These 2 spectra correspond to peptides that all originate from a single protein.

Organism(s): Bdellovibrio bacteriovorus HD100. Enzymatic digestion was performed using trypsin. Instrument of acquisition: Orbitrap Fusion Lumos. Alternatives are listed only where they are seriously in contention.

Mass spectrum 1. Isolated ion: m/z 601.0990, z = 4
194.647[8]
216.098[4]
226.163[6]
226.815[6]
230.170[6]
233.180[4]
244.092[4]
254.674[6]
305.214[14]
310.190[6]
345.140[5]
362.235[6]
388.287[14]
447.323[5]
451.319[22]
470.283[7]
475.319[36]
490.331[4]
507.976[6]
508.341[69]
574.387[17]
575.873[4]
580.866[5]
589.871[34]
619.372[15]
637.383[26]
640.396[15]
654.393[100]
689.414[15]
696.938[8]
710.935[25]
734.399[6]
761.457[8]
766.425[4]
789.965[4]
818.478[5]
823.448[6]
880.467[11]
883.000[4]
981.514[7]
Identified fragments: 216.098 = internal-TGG, 226.163 = y1^2, 244.092 = internal-GGE, 254.674 = y2^2, 305.214 = tag ion, 310.190 = y3-H2O^2, 345.140 = internal-TGGE, 362.235 = b1, 447.323 = a2, 451.319 = y1, 475.319 = b2, 490.331 = y2-H2O, 508.341 = y2, 574.387 = b3, 580.866 = b6-H2O^2, 589.871 = b6^2, 619.372 = y3-H2O, 637.383 = y3, 654.393 = b7^2, 689.414 = b4, 710.935 = b8^2, 734.399 = internal-DGK[TMTpro]E, 761.457 = b9^2, 766.425 = y4, 789.965 = b10^2, 818.478 = b11^2, 823.448 = y5, 880.467 = y6, 883.000 = b12^2, 981.514 = y7
ID: [TMTpro]-GLVDGK[TMTpro]EITGGEEGK[TMTpro]
Probability correct: 0.99
Other contenders: -

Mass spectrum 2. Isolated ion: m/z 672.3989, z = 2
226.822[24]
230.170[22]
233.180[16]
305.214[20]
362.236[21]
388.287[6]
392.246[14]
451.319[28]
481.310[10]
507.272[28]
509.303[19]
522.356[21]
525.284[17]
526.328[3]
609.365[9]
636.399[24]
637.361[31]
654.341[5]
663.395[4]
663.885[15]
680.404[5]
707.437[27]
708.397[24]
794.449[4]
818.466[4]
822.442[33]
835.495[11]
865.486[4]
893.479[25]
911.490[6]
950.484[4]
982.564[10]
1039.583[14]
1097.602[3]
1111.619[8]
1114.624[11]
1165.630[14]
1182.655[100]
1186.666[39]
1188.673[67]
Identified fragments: 305.214 = tag ion, 362.236 = b1, 451.319 = y1, 481.310 = a2, 509.303 = b2, 522.356 = y2, 609.365 = a3, 636.399 = y3, 637.361 = b3, 663.395 = precursor-H2O^2, 663.885 = precursor-NH3^2, 680.404 = a4, 707.437 = y4, 708.397 = b4, 794.449 = a5, 818.466 = y5-NH3, 822.442 = b5, 835.495 = y5, 865.486 = a6, 893.479 = b6, 982.564 = y6
ID: [TMTpro]-GFQANAK[TMTpro]
Probability correct: 0.99
Other contenders: -

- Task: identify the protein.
  Flagellar hook protein FlgE (flgE, Q6MHY9).

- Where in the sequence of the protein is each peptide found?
  GLVDGKEITGGEEGK (219-233), GFQANAK (404-410).

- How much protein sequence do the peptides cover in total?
  5% of the protein: 22 of 427 residues.